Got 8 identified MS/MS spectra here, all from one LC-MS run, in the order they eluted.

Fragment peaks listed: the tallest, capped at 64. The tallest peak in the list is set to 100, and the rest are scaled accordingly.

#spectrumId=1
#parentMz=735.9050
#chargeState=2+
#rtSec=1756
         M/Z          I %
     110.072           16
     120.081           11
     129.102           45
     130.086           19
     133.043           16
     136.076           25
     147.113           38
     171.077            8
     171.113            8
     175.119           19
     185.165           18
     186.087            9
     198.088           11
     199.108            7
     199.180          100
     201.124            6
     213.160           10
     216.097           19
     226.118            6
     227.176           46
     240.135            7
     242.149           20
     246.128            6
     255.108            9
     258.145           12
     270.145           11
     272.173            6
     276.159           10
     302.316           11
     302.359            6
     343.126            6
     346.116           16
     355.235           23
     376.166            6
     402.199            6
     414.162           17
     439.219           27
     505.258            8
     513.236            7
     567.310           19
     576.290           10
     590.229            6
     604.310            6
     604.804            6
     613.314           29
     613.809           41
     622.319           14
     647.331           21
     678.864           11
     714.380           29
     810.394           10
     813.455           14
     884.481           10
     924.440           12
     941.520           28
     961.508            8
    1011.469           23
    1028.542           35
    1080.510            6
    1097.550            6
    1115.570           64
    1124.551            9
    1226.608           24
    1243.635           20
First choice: LLQSSGAVFKYEK at M+1 [firm, 99%]
Molecular formula: C68H108N16O20 | Explained intensity: 68% | Observed mass: 1469.795 Da (M+1 peak)
Fragment assignments: 147.113: y1 +K | 276.159: y2 +E | 439.219: y3 +Y | 567.310: y4 +K | 714.380: y5 +F | 813.455: y6 +V | 884.481: y7 +A | 941.520: y8 +G | 1028.542: y9 +S | 1115.570: y10 +S | 1243.635: y11 +Q | 622.319: y11²⁺ | 678.864: y12²⁺ +L | 227.176: b2 +LL | 355.235: b3 +Q | 129.102: y1-H2O | 130.086: y1-NH3 | 258.145: y2-H2O | 1097.550: y10-H2O | 1226.608: y11-NH3 | 613.314: y11-H2O²⁺ | 613.809: y11-NH3²⁺ | 199.180: a2 | 171.113: internal-AV | 198.088: internal-QS-H2O | 216.097: internal-QS | 242.149: internal-LQ | 120.081: immonium F | 136.076: immonium Y

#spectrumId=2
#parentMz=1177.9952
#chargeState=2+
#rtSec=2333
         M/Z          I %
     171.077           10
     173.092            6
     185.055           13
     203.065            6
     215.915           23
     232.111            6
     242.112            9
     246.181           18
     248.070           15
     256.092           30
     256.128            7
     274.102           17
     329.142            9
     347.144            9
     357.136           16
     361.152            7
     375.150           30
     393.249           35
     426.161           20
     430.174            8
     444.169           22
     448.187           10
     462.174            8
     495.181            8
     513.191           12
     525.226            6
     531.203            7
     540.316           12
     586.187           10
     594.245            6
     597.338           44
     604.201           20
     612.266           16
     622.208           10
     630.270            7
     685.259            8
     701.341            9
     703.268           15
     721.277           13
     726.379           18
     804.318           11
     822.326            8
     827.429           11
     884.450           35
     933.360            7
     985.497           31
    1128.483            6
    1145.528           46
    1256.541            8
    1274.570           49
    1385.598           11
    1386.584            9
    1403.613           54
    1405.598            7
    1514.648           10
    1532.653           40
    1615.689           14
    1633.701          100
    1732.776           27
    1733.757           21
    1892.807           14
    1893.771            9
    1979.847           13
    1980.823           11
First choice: DSATSC[+57.0215]VTEEEC[+57.0215]TGTEGFFVK at M+1 [firm, 99%]
Molecular formula: C97H148N24O40S2 | Explained intensity: 77% | Observed mass: 2353.976 Da (M+1 peak)
Fragment assignments: 246.181: y2 +VK | 393.249: y3 +F | 540.316: y4 +F | 597.338: y5 +G | 726.379: y6 +E | 827.429: y7 +T | 884.450: y8 +G | 985.497: y9 +T | 1145.528: y10 +C[+57.0215] | 1274.570: y11 +E | 1403.613: y12 +E | 1532.653: y13 +E | 1633.701: y14 +T | 1732.776: y15 +V | 1892.807: y16 +C[+57.0215] | 1979.847: y17 +S | 203.065: b2 +DS | 274.102: b3 +A | 375.150: b4 +T | 622.208: b6 +SC[+57.0215] | 721.277: b7 +V | 822.326: b8 +T | 1385.598: y12-H2O | 1386.584: y12-NH3 | 1514.648: y13-H2O | 1615.689: y14-H2O | 185.055: b2-H2O | 256.092: b3-H2O | 357.136: b4-H2O | 444.169: b5-H2O | 604.201: b6-H2O | 703.268: b7-H2O | 804.318: b8-H2O | 933.360: b9-H2O | 173.092: internal-AT | 248.070: internal-SC[+57.0215] | 361.152: internal-C[+57.0215]VT | 448.187: internal-TSC[+57.0215]V

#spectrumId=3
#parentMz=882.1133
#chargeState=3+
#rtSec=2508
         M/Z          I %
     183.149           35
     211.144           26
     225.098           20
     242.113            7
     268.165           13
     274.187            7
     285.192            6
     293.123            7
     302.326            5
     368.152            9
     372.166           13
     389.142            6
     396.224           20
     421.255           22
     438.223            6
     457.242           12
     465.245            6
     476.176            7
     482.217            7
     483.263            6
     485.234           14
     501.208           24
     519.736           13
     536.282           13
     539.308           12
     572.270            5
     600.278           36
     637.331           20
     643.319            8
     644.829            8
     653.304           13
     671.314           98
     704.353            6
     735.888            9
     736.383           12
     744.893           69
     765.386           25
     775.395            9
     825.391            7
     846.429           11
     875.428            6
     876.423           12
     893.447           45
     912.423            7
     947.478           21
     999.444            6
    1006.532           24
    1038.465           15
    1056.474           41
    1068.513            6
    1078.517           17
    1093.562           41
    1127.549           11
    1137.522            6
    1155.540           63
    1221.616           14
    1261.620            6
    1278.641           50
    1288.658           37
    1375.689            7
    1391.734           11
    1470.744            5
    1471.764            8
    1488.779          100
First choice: SHFEVAPGSSGVPLGQSIQQTDFVR at M+1 [firm, 99%]
Molecular formula: C116H179N33O38 | Explained intensity: 83% | Observed mass: 2643.318 Da (M+1 peak)
Fragment assignments: 274.187: y2 +VR | 421.255: y3 +F | 536.282: y4 +D | 637.331: y5 +T | 765.386: y6 +Q | 893.447: y7 +Q | 1006.532: y8 +I | 1093.562: y9 +S | 1221.616: y10 +Q | 1278.641: y11 +G | 1391.734: y12 +L | 1488.779: y13 +P | 744.893: y13²⁺ | 225.098: b2 +SH | 372.166: b3 +F | 501.208: b4 +E | 600.278: b5 +V | 671.314: b6 +A | 825.391: b8 +PG | 912.423: b9 +S | 999.444: b10 +S | 1056.474: b11 +G | 1155.540: b12 +V | 876.423: y7-NH3 | 438.223: y7-H2O²⁺ | 1261.620: y11-NH3 | 1471.764: y13-NH3 | 735.888: y13-H2O²⁺ | 736.383: y13-NH3²⁺ | 653.304: b6-H2O | 1038.465: b11-H2O | 519.736: b11-H2O²⁺ | 1137.522: b12-H2O | 643.319: a6 | 1127.549: a12 | 183.149: internal-PL-CO | 211.144: internal-PL | 242.113: internal-PGS | 268.165: internal-VAP | 396.224: internal-PLGQ | 457.242: internal-QSIQ | 485.234: internal-PGSSGV

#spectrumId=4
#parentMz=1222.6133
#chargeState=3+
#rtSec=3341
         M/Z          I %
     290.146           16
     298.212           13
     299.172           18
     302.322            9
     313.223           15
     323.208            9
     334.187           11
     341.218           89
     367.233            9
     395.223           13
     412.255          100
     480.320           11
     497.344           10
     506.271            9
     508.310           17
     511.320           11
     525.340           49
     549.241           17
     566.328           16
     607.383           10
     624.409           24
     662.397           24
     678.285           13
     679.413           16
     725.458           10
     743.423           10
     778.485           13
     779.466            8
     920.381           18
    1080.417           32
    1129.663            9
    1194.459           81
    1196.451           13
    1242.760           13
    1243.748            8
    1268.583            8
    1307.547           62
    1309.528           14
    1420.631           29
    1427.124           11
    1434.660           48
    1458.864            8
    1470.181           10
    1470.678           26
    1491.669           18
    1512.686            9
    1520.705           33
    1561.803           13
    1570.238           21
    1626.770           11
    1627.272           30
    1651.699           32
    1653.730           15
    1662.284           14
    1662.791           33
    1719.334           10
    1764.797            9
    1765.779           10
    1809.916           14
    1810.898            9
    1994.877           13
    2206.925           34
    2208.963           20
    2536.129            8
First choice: NLLALVTAPHVLSKPDTEIC[+57.0215]ALLNC[+57.0215]NQEC[+57.0215]VDR at M+2 [firm, 99%]
Molecular formula: C155H259N45O51S3 | Explained intensity: 79% | Observed mass: 3664.818 Da (M+2 peak)
Fragment assignments: 290.146: y2 +DR | 549.241: y4 +C[+57.0215]V | 678.285: y5 +E | 920.381: y7 +NQ | 1080.417: y8 +C[+57.0215] | 1194.459: y9 +N | 1307.547: y10 +L | 1420.631: y11 +L | 1491.669: y12 +A | 1651.699: y13 +C[+57.0215] | 1764.797: y14 +I | 1994.877: y16 +TE | 2206.925: y18 +PD | 1434.660: y24²⁺ | 1470.181: y25²⁺ +A | 1520.705: y26²⁺ +T | 1570.238: y27²⁺ +V | 1626.770: y28²⁺ +L | 1662.284: y29²⁺ +A | 341.218: b3 +NLL | 412.255: b4 +A | 525.340: b5 +L | 624.409: b6 +V | 725.458: b7 +T | 1129.663: b11 | 1242.760: b12 +L | 323.208: b3-H2O | 395.223: b4-NH3 | 508.310: b5-NH3 | 607.383: b6-NH3 | 778.485: b8-H2O | 779.466: b8-NH3 | 313.223: a3 | 497.344: a5 | 298.212: internal-LLA | 334.187: internal-PHV | 662.397: internal-PHVLSK | 1470.678: y25²⁺ isotope | 1627.272: y28²⁺ isotope | 1662.791: y29²⁺ isotope

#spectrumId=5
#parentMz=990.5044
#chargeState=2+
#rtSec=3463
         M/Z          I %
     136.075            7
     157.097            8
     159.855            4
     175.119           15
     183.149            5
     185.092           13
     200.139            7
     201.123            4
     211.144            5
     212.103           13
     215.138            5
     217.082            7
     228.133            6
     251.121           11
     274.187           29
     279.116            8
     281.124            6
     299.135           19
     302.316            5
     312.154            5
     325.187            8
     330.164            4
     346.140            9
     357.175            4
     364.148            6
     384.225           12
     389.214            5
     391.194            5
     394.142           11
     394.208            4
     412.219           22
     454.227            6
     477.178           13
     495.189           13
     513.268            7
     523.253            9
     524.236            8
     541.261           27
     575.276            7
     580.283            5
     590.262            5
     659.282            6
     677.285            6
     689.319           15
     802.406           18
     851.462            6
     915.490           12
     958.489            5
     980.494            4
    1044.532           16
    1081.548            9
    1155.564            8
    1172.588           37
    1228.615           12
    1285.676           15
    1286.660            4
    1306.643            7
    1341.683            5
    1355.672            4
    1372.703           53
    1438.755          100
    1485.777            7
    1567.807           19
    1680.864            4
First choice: SPNLEPIFTEYALLSER at M+1 [good, 90%]
Molecular formula: C90H139N21O29 | Explained intensity: 55% | From protein: ABC transporter family protein (QR46_0867, A0A132NYK0) | Observed mass: 1978.994 Da (M+1 peak)
Fragment assignments: 175.119: y1 +R | 391.194: y3 +SE | 851.462: y7 | 980.494: y8 +E | 1081.548: y9 +T | 1228.615: y10 +F | 1341.683: y11 +I | 1438.755: y12 +P | 1567.807: y13 +E | 1680.864: y14 +L | 185.092: b2 +SP | 299.135: b3 +N | 412.219: b4 +L | 541.261: b5 +E | 281.124: b3-H2O | 394.208: b4-H2O | 523.253: b5-H2O | 524.236: b5-NH3 | 157.097: a2 | 384.225: a4 | 513.268: a5 | 183.149: internal-PI-CO | 200.139: internal-NL-CO | 201.123: internal-LS | 211.144: internal-PI | 212.103: internal-PN | 217.082: internal-SE | 228.133: internal-NL | 312.154: internal-LSE-H2O | 325.187: internal-PNL | 330.164: internal-LSE | 346.140: internal-EYA-H2O | 357.175: internal-NLE | 364.148: internal-EYA | 454.227: internal-PNLE | 136.075: immonium Y

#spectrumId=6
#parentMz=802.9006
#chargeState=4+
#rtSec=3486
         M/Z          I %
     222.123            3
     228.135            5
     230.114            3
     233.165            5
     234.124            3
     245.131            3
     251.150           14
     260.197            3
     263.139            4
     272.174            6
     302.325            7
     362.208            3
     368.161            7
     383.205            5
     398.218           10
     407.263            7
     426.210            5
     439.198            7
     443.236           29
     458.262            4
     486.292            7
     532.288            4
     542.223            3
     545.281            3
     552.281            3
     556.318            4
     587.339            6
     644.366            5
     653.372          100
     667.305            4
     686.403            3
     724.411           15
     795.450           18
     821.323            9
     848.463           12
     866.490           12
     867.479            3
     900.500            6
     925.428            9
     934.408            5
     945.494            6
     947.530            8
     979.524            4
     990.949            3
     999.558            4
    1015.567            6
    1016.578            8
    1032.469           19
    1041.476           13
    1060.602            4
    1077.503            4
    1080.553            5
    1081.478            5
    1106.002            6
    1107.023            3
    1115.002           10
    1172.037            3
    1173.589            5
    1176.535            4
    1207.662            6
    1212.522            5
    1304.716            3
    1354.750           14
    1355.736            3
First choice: GFYALDKPGEFHIMQDMTFLAAAPLPGGGR at M+1 [good, 90%]
Molecular formula: C147H219N37O40S2 | Explained intensity: 58% | From protein: Dynein heavy chain/ gamma chain/ flagellar outer arm (QR46_1242, A0A132NXF1) | Observed mass: 3207.573 Da (M+1 peak)
Fragment assignments: 443.236: y5 | 222.123: y5²⁺ | 556.318: y6 +L | 653.372: y7 +P | 724.411: y8 +A | 795.450: y9 +A | 866.490: y10 +A | 368.161: b3 +GFY | 439.198: b4 +A | 552.281: b5 +L | 667.305: b6 +D | 925.428: b16²⁺ | 990.949: b17²⁺ +M | 1041.476: b18²⁺ +T | 1115.002: b19²⁺ +F | 426.210: y5-NH3 | 1032.469: b18-H2O²⁺ | 1106.002: b19-H2O²⁺ | 245.131: internal-IM | 251.150: internal-HI | 362.208: internal-TFL | 398.218: internal-FHI

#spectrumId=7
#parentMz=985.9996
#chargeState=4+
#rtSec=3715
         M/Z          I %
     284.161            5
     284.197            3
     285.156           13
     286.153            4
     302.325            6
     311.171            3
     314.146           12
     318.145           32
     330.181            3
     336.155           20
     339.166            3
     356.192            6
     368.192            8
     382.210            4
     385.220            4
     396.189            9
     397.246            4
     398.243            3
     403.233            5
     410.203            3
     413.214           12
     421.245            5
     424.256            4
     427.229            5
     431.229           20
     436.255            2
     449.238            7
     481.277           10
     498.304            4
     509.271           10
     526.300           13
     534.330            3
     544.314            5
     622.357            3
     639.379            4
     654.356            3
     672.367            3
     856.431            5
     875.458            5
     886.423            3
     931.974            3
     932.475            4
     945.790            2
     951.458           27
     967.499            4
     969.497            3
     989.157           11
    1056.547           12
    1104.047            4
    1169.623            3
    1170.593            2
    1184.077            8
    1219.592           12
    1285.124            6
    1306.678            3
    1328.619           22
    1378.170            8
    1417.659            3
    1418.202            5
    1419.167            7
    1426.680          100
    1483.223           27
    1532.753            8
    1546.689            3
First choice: TFSILGANAVLPVSMAC[+57.0215]C[+57.0215]LAAAREEHISLYQYLNR at M+2 [firm, 98%]
Molecular formula: C173H276N48O51S3 | Explained intensity: 75% | From protein: phosphopyruvate hydratase (QR46_0277, A0A132P053) | Observed mass: 3939.969 Da (M+2 peak)
Fragment assignments: 856.431: y6 | 969.497: y7 +L | 1056.547: y8 +S | 1169.623: y9 +I | 1306.678: y10 +H | 931.974: y15²⁺ | 967.499: y16²⁺ +A | 1104.047: y18²⁺ +C[+57.0215]L | 1184.077: y19²⁺ +C[+57.0215] | 1219.592: y20²⁺ +A | 1285.124: y21²⁺ +M | 1328.619: y22²⁺ +S | 1378.170: y23²⁺ +V | 1426.680: y24²⁺ +P | 951.458: y24³⁺ | 1483.223: y25²⁺ +L | 989.157: y25³⁺ | 1532.753: y26²⁺ +V | 336.155: b3 +TFS | 449.238: b4 +I | 875.458: b9 | 385.220: y3-NH3 | 1417.659: y24-H2O²⁺ | 318.145: b3-H2O | 431.229: b4-H2O | 544.314: b5-H2O | 672.367: b7-H2O | 421.245: a4 | 284.161: internal-PVS | 284.197: internal-ILG | 285.156: internal-NAV | 286.153: internal-RE | 314.146: internal-GANA | 356.192: internal-LGAN | 397.246: internal-LPVS | 932.475: y15²⁺ isotope

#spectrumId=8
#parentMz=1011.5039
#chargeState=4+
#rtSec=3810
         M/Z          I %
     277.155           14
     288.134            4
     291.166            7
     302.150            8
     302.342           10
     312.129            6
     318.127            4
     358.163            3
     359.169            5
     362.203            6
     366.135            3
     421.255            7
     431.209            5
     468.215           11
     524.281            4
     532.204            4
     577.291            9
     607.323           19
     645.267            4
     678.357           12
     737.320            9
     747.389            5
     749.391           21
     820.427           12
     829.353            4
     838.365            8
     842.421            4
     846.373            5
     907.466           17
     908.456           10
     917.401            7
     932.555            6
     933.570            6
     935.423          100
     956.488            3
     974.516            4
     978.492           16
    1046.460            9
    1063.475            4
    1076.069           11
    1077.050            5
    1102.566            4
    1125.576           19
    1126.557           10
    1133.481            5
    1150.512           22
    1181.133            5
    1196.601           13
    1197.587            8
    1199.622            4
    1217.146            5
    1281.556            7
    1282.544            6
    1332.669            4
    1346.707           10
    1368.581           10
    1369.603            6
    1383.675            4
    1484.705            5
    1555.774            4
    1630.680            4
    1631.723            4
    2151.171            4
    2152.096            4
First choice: YLLEDLLNQKLEHLLEADPLANQSMSQPTC[+57.0215]SQAGSK at M+1 [good, 85%]
Molecular formula: C173H281N47O60S2 | Explained intensity: 50% | Observed mass: 4041.986 Da (M+1 peak)
Fragment assignments: 291.166: y3 +GSK | 362.203: y4 +A | 577.291: y6 +SQ | 737.320: y7 +C[+57.0215] | 838.365: y8 +T | 935.423: y9 +P | 468.215: y9²⁺ | 1063.475: y10 +Q | 1150.512: y11 +S | 1281.556: y12 +M | 1368.581: y13 +S | 277.155: b2 +YL | 747.389: b6 | 974.516: b8 +LN | 1102.566: b9 +Q | 1076.069: b18²⁺ | 1181.133: b20²⁺ +PL | 917.401: y9-H2O | 1046.460: y10-NH3 | 1133.481: y11-NH3 | 607.323: b10-NH3²⁺ | 358.163: internal-LED | 524.281: internal-PLANQ | 645.267: internal-PTC[+57.0215]SQA

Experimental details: Sample source (organism): Giardia duodenalis assemblage B. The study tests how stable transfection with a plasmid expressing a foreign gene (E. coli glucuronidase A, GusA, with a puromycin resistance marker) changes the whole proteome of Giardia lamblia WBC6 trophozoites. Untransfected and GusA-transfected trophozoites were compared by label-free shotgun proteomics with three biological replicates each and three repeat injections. Sample conditions: strain: WBC6; material: trophozoites; genotype: wild type (untransfected); medium: modified TYI-S-33. Protein cleavage by trypsin. Fragment spectra were generated by HCD and measured on Q Exactive HF.